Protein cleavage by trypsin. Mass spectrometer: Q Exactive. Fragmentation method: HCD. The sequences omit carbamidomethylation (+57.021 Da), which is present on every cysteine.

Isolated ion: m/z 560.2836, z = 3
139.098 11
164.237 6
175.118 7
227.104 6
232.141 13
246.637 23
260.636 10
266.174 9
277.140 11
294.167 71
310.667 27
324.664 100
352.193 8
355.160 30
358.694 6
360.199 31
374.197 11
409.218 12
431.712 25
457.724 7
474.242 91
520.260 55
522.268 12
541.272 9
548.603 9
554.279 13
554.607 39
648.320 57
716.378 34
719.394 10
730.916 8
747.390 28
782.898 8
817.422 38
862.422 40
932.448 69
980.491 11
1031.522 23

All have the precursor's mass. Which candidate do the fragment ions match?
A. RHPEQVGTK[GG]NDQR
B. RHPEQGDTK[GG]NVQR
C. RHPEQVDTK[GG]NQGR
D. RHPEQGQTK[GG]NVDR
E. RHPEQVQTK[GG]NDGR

C fits best. How many b and y ions match? 10 for A, 7 for B, 19 for C, 7 for D and 11 for E.

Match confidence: firm, 99%
Fragment assignments: [(175.118, "y1"), (227.104, "PE internal"), (232.141, "y2"), (260.636, "b4++"), (266.174, "a2"), (277.140, "b2-NH3"), (294.167, "b2"), (324.664, "b5++"), (355.160, "PEQ internal"), (358.694, "y5++"), (360.199, "y3"), (374.197, "b6++"), (409.218, "y6++"), (431.712, "b7++"), (457.724, "y7-H2O++"), (474.242, "y4"), (520.260, "b4"), (554.279, "precursor-H2O+++"), (554.607, "precursor-NH3+++"), (648.320, "b5"), (716.378, "y5"), (719.394, "a6"), (747.390, "b6"), (817.422, "y6"), (862.422, "b7"), (932.448, "y7"), (1031.522, "y8")]